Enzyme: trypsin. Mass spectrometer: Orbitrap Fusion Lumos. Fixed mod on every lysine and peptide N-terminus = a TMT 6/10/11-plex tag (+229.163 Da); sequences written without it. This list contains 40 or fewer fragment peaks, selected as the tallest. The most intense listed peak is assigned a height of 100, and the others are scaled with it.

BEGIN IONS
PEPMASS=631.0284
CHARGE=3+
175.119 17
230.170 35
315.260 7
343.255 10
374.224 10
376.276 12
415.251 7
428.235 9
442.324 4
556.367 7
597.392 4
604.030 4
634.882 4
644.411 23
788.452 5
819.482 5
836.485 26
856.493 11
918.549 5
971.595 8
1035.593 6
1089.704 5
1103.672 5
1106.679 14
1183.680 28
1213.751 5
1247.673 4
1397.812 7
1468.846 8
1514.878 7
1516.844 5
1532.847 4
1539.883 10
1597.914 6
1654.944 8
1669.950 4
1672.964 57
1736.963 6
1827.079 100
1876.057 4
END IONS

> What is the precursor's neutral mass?
Take the m/z, subtract 1.00728, multiply what remains by 3, and you get 1890.063 Da.

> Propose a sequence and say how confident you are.
M[Oxidation]DVSKPDLTAALR, confident, 99%

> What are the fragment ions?
y1 175.119; y6 644.411; y8 856.493; y9 1213.751; y12 1514.878; b5 1035.593; b7 1247.673; b10 1532.847; b2-CH4SO 428.235; b5-CH4SO 971.595; b7-CH4SO 1183.680; b9-CH4SO 1397.812; b10-CH4SO 1468.846; b11-CH4SO 1539.883; whole tag 230.170